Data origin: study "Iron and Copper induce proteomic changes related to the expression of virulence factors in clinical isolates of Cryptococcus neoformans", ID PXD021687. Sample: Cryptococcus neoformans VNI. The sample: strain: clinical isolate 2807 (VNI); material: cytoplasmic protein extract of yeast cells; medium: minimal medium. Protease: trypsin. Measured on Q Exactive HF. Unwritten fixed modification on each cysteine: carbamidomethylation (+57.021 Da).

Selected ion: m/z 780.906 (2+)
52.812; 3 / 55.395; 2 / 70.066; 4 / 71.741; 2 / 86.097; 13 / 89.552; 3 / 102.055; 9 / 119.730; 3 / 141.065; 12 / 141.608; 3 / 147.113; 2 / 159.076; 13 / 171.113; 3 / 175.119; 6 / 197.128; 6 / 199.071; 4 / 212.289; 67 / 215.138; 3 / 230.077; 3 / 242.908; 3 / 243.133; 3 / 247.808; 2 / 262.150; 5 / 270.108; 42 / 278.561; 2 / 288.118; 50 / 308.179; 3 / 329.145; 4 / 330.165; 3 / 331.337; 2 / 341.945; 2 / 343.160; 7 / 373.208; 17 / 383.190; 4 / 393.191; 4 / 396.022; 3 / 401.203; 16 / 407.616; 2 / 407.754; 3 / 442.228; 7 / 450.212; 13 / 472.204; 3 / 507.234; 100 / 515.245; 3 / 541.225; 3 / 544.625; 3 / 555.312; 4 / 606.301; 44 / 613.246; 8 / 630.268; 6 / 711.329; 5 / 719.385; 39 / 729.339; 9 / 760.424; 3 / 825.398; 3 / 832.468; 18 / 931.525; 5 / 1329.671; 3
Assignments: [(175.119, "y1"), (262.150, "y2"), (393.191, "y3"), (450.212, "y4"), (507.234, "y5"), (606.301, "y6"), (719.385, "y7"), (832.468, "y8"), (159.076, "b2"), (288.118, "b3"), (401.203, "b4"), (515.245, "b5"), (630.268, "b6"), (729.339, "b7"), (141.065, "b2-H2O"), (270.108, "b3-H2O"), (383.190, "b4-H2O"), (613.246, "b6-NH3"), (711.329, "b7-H2O"), (825.398, "b8-NH3"), (373.208, "a4"), (215.138, "internal-EI-CO"), (230.077, "internal-ND"), (243.133, "internal-EI"), (329.145, "internal-NDV"), (330.165, "internal-SEI"), (343.160, "internal-IND"), (442.228, "internal-INDV"), (472.204, "internal-EIND"), (86.097, "immonium L/I"), (102.055, "immonium E")]
Suggested sequence: ASEINDVILVGGMSR [0.99]
Chemical formula: C65H113N19O23S | Monoisotopic mass: 1559.7977 Da | Matched intensity: 76% | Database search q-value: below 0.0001 | Source protein: Iron-sulfur cluster biogenesis chaperone, mitochondrial (CNAG_05199, J9VPF5) | Residues: 364-378 | Organism: Cryptococcus neoformans | Order taken from the database: A1-S2